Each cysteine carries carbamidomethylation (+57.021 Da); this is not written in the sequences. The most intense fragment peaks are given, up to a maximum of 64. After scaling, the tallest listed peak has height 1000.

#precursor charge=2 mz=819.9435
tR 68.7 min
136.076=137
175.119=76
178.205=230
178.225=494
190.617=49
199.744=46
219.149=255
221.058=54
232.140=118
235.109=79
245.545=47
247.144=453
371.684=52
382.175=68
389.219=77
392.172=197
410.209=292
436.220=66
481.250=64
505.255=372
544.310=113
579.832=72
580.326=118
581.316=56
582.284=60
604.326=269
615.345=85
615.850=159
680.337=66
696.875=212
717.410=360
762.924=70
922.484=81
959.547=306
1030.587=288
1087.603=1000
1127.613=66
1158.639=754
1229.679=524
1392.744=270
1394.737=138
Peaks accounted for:
| m/z | ion |
|---|---|
| 175.119 | y1 +R |
| 232.140 | y2 +G |
| 392.172 | y3 +C |
| 505.255 | y4 +L |
| 604.326 | y5 +V |
| 717.410 | y6 +L |
| 959.547 | y7 +K[GG] |
| 1030.587 | y8 +A |
| 1087.603 | y9 +G |
| 544.310 | y9++ |
| 1158.639 | y10 +A |
| 579.832 | y10++ |
| 1229.679 | y11 +A |
| 615.345 | y11++ |
| 1392.744 | y12 +Y |
| 696.875 | y12++ |
| 247.144 | b2 +VF |
| 410.209 | b3 +Y |
| 481.250 | b4 +A |
| 680.337 | b7 +AGA |
| 922.484 | b8 +K[GG] |
| 615.850 | b11-NH3++ |
| 219.149 | a2 |
| 235.109 | internal YA |
| 382.175 | internal FYA |
| 136.076 | immonium Y |
First choice: VFYAAGAK[GG]LVLCGR
Est. probability: 99%
Close rivals: none
PTMs: a diglycine remnant of ubiquitin on K8 | Elemental formula: C74H119N21O19S | Error: +0.8 ppm | Intensity explained: 80% | Backbone bonds with an ion: 12 of 13 | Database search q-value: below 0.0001 | Protein's organism: Homo sapiens

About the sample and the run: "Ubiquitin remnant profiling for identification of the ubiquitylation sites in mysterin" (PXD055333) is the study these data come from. Sample: Homo sapiens. Recorded for this sample: strain: HEK293T; material: cells; genotype: mysterin wild type overexpression; extract: K-ε-GG ubiquitin remnant peptide enrichment. Digest: trypsin. Spectra from Orbitrap Fusion Lumos, fragmentation method HCD.